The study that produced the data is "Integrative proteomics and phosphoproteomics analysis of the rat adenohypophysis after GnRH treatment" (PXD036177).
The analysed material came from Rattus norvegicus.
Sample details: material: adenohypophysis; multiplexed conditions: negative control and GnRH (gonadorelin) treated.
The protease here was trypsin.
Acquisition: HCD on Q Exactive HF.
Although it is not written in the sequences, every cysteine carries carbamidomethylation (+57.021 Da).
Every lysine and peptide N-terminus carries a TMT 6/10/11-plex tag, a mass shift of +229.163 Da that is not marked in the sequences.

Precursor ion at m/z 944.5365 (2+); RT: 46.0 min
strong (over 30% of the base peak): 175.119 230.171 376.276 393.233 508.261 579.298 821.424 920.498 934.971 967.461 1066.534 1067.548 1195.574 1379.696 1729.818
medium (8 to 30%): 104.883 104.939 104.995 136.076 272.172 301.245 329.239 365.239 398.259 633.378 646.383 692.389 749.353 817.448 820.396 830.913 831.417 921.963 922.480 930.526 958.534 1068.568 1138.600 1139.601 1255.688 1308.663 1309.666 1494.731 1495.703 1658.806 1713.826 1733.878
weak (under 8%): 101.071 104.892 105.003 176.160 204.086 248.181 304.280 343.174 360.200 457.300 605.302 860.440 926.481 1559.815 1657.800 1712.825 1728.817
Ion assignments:
* 376.276 = y1
* 633.378 = y3
* 958.534 = y6
* 1559.815 = y11
* 329.239 = b1
* 457.300 = b2
* 817.448 = b5
* 930.526 = b6
* 1255.688 = b9
* 301.245 = a1
* 101.071 = Imm-Q
* 230.171 = whole tag
Best hit: VQSLCLPLDQEK (strong, 90%)
Mods: only the fixed ones | Molecular formula: C77[13C]8H144N18[15N]2O25S | Source protein: Plasmalemma vesicle-associated protein (Plvap, Q9WV78)
Probably mixed in: YDALEVFAGSGTSGQR (2+), giving y1 175.119, y3 360.200, b2 508.261, b3 579.298, y6 605.302, y8 749.353, y9 820.396, b5 821.424, b6 920.498, y10 967.461, y11 1066.534, b8 1138.600, y12 1195.574, y13 1308.663, y14 1379.696, b15 1712.825